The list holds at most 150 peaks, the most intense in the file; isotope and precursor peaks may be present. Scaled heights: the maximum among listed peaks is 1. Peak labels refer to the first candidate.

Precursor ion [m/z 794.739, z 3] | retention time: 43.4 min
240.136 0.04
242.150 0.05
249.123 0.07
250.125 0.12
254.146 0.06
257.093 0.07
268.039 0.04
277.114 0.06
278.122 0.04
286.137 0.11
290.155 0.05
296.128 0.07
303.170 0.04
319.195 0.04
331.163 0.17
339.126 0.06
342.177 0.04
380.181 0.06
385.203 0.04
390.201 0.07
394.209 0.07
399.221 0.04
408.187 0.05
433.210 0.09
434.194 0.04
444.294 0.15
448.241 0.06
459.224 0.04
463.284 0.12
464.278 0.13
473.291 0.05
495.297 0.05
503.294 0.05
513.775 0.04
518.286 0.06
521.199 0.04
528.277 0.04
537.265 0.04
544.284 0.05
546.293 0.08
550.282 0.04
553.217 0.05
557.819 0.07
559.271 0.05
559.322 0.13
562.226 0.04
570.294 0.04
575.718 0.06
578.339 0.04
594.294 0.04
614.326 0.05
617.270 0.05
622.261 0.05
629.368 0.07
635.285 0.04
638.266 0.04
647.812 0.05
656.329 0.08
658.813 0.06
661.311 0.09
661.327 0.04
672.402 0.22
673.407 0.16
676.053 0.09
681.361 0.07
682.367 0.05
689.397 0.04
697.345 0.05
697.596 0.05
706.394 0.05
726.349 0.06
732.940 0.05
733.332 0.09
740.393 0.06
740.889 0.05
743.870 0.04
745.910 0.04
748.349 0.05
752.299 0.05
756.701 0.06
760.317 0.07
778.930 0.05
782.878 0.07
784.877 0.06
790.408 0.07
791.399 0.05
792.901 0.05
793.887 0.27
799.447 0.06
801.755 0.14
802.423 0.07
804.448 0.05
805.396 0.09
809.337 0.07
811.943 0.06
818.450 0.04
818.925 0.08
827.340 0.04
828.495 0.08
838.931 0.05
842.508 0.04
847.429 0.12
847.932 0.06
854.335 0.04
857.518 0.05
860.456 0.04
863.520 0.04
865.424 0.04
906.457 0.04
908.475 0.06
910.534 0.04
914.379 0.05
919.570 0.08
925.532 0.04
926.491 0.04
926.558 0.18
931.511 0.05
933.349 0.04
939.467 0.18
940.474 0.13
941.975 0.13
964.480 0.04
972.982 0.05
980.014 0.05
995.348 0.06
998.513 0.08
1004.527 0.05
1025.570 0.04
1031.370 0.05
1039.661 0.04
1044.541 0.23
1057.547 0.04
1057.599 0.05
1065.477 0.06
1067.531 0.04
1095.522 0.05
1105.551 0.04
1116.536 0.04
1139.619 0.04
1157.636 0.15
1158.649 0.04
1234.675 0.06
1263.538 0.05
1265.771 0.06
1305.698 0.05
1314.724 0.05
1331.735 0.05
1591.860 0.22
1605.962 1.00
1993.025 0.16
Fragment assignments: y4 (444.29), y5 +D (559.32), y6 +I (672.40), y8 +GV (828.50), y9 +P (925.53), y9++ (463.28), y17++ (847.43), y19 +IW (1993.03), b2 +FE (277.11), b3 +I (390.20), b4 +I (503.29), y17-NH3++ (838.93), y20-H2O++ (1044.54), a2 (249.12), y6 isotope (673.41), y17++ isotope (847.93)
Sequences that fit:
1. FEIIWDAGHASTEPGVIDGLVR 90%
Modified residues: none
Elemental formula: C108H164N28O33
Monoisotopic mass: 2381.2016 Da
Explained intensity: 16%
Bond coverage: 9 of 21
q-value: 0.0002
Protein match: Proline iminopeptidase (CCNA_01285, A0A0H3C7R9)
Organism: Caulobacter vibrioides
Measured neutral mass: 2381.195 Da
Order not fixed by the main ion series: F1-E2, D6-E13, G15-V16, G19-R22
Apparently also in the isolation window: GDIFLDSPLAIEATK, 2+, precursor 795.42. Ions: b4 (433.21), y4 (448.24), b5 (546.29), b7 (748.35), y11 (1157.64)

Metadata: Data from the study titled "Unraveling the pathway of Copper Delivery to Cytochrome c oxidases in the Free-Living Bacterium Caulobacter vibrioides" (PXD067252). Organism: Caulobacter vibrioides NA1000. The sample: strain: NA1000; material: whole cells. Protease: trypsin. Data acquired on timsTOF Pro.